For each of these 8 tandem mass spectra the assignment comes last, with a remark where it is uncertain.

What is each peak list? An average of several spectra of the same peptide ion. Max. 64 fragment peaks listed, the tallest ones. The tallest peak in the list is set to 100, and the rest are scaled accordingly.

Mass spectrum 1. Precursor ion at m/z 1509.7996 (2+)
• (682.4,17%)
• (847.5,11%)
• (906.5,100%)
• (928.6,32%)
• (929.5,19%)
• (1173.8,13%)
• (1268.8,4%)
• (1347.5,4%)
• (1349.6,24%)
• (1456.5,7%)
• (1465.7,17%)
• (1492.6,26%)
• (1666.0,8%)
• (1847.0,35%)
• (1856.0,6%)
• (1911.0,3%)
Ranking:
1. (+304.21)-LTYYTPEYETK(+304.21)DTDILAAFR - possible
Fragment matches:
- 682.4: b3
- 906.5: y8
- 928.6: b5-H2O
- 929.5: b5-H2O isotope
- 1349.6: b18^2+
- 1666.0: y12-H2O
- 1847.0: y13

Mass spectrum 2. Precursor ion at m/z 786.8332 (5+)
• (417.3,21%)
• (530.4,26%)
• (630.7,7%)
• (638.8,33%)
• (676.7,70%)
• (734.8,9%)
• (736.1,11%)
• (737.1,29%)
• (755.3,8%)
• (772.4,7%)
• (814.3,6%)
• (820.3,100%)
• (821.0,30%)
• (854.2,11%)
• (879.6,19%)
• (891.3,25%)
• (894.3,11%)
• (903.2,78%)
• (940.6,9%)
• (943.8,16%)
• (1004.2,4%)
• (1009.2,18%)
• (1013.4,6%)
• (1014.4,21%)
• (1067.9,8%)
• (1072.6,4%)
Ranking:
1. (+304.21)-K(+304.21)LADNC(+57.02)TGLQGFLVFNAVGGGTGSGLGSLLLER - probable
Monoisotopic mass: 3929.1294 Da
Fragment matches:
- 417.3: y3
- 530.4: y4
- 630.7: y13^2+
- 734.8: b8^2+
- 737.1: y16^2+
- 772.4: y17^2+
- 903.2: y19^2+
- 940.6: y9-NH3
- 943.8: y20-H2O^2+
- 1009.2: y21^2+
- 1014.4: b13^2+

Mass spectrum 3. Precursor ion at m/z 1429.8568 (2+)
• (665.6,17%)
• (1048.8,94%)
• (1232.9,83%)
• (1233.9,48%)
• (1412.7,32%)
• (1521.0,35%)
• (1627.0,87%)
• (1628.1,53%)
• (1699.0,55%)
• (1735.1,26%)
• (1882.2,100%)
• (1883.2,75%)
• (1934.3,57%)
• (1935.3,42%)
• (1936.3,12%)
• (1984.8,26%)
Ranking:
1. (+304.21)-APLLIIAEDVTGEALATLVVNK(+304.21) - possible
Fragment matches:
- 1048.8: y7
- 1232.9: y9
- 1233.9: y9 isotope
- 1627.0: b13
- 1628.1: b13 isotope
- 1882.2: b16
- 1883.2: b16 isotope
- 1934.3: y16
- 1935.3: y16 isotope

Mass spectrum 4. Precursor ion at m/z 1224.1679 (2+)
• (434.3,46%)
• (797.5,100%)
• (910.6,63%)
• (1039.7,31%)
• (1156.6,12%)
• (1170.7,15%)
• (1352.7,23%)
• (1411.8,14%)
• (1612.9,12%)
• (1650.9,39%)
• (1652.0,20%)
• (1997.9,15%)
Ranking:
1. (+304.21)-EILHIQGGQC(+57.02)GNQIGSK(+304.21) - probable
Monoisotopic mass: 2446.3212 Da
Fragment matches:
- 434.3: b1
- 797.5: b4
- 910.6: b5
- 1352.7: y10
- 1650.9: y13
- 1652.0: y13 isotope

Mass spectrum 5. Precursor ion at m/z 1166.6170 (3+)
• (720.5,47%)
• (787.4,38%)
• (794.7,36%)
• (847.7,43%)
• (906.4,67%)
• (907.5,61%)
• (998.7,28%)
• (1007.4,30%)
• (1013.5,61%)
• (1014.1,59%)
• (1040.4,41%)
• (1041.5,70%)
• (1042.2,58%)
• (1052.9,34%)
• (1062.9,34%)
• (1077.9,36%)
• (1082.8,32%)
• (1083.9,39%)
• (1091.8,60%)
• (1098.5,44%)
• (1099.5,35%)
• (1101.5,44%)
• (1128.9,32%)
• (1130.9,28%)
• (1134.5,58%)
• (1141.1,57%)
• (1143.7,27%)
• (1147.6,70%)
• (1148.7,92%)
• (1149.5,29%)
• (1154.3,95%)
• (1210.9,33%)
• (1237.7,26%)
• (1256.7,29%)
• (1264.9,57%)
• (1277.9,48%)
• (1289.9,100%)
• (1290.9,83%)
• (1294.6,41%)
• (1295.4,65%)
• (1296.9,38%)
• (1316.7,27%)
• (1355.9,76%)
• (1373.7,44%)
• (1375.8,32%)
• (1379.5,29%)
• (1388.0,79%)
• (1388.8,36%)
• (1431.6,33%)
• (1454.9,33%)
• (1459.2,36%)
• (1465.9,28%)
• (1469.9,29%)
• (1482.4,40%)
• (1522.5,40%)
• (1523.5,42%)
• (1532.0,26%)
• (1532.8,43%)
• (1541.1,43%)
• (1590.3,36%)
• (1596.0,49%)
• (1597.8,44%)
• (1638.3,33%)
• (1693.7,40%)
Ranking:
1. (+304.21)-LADNC(+57.02)TGLQGFLVFNAVGGGTGSGLGSLLLER - probable
Monoisotopic mass: 3496.8291 Da
Fragment matches:
- 787.4: y7
- 1013.5: b16^2+
- 1062.9: b17^2+
- 1082.8: y22^2+
- 1091.8: b18^2+
- 1101.5: y11
- 1148.7: b20^2+
- 1316.7: y14
- 1373.7: y15
- 1541.1: y31^2+ or b29^2+
- 1597.8: b30^2+

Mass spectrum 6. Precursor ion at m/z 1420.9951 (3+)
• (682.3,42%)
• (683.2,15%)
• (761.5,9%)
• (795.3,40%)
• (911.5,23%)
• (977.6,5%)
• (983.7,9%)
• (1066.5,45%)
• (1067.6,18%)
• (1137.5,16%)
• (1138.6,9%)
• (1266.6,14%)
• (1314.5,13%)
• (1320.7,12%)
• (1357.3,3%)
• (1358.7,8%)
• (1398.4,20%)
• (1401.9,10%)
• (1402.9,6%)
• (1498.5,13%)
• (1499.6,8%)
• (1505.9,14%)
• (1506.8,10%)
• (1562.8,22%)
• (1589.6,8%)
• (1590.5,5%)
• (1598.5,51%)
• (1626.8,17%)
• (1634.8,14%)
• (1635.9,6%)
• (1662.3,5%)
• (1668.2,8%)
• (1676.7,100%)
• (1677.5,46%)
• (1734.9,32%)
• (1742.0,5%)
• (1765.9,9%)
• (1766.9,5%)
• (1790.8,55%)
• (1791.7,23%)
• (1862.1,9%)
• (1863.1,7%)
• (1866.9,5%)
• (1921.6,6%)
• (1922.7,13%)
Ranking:
1. (+304.21)-LLGPDGQEDEFEVQDDQYILDAAEEAGVDLPYSC(+57.02)R - probable
Monoisotopic mass: 4259.9635 Da
Fragment matches:
- 682.3: y5
- 683.2: y5 isotope
- 795.3: y6
- 1066.5: y9
- 1067.6: y9 isotope
- 1137.5: y10
- 1138.6: y10 isotope
- 1266.6: y11
- 1314.5: y23^2+
- 1358.7: b10
- 1398.4: b22^2+
- 1498.5: b24^2+
- 1505.9: b11
- 1506.8: b11 isotope
- 1562.8: b25^2+
- 1598.5: b26^2+
- 1626.8: b27^2+
- 1634.8: b12
- 1635.9: b12 isotope
- 1676.7: b28^2+
- 1765.9: y16
- 1766.9: y16 isotope
- 1790.8: b30^2+
- 1862.1: b14
- 1863.1: b14 isotope
- 1922.7: y34^2+

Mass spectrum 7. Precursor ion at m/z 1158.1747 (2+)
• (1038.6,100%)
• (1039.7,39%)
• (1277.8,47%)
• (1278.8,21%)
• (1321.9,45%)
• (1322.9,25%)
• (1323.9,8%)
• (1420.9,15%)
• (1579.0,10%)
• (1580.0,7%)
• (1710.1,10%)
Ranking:
1. (+304.21)-TSIMSAVGLLPAALQGINVR - probable
Monoisotopic mass: 2314.3349 Da
Fragment matches:
- 1038.6: y10
- 1039.7: y10 isotope
- 1277.8: b10
- 1278.8: b10 isotope
- 1321.9: y13
- 1322.9: y13 isotope
- 1420.9: y14
- 1579.0: y16
- 1580.0: y16 isotope
- 1710.1: y17

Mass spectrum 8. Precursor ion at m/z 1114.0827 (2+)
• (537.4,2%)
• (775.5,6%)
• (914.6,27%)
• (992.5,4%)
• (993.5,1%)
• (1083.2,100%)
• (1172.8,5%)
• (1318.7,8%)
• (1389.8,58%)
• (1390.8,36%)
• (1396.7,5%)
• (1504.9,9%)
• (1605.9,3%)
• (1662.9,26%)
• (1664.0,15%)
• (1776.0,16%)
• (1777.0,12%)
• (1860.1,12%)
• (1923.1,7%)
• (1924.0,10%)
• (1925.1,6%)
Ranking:
1. (+304.21)-M(+15.99)IGTDAFQETPIVEVTR - probable
Monoisotopic mass: 2226.1509 Da
Fragment matches:
- 537.4: a2
- 914.6: y8
- 1318.7: y11
- 1389.8: y12
- 1390.8: y12 isotope
- 1396.7: b10-H2O
- 1504.9: y13
- 1605.9: y14
- 1662.9: y15
- 1664.0: y15 isotope
- 1776.0: y16
- 1777.0: y16 isotope
- 1924.0: a15

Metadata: In terms of species, the sample is from Arabidopsis thaliana. The technique used to fragment the peptides was CID. The fragment scans are low resolution (about ±0.5 m/z).